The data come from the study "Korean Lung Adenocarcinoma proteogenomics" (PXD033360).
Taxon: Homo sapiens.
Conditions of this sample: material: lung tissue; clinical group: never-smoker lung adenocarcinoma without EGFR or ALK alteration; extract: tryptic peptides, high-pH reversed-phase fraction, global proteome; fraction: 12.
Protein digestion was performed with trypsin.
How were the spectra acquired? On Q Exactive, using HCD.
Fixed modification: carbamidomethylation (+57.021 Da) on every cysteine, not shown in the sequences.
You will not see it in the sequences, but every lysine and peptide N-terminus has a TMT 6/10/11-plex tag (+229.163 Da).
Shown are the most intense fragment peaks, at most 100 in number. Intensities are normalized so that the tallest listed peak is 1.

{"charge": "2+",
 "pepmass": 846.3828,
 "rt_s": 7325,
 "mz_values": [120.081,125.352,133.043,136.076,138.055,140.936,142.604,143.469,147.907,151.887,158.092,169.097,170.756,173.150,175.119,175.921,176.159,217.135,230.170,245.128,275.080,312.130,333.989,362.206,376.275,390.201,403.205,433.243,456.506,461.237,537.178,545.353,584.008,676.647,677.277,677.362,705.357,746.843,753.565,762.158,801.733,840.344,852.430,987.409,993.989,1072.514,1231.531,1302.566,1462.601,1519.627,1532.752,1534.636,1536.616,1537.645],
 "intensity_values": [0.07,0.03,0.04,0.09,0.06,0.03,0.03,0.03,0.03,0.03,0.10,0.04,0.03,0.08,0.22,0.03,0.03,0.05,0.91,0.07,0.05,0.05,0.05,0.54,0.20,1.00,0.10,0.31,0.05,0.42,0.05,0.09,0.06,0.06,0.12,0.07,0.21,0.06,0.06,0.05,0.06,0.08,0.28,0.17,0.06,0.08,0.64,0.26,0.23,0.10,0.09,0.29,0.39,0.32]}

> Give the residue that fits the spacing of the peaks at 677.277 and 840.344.
The residue matching the gap of 163.067 is tyrosine (Y), residue mass 163.063.

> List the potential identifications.
CAPFFYGGCGGNR
Probability correct: 99%
Other candidates: none close

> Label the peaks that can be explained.
ion	m/z
b1+	390.20
whole tag	230.17
y11+	1231.53
a1+	362.21
b2+	461.24
a2+	433.24
b5+	852.43
y12+	1302.57
y1+	175.12
b4+	705.36
y9+	987.41
y7+	677.28
y1-NH3+	158.09
y4+	403.21
immonium Y	136.08
y8+	840.34
b7+	1072.51
immonium F	120.08
internal PF	245.13
a4+	677.36
internal PF-CO	217.14
internal GGC	275.08
internal AP	169.10
immonium C(cam)	133.04

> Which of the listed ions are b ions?
b1, b2, b4, b5 and b7.

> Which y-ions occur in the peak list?
y1, y4, y7, y8, y9, y11 and y12.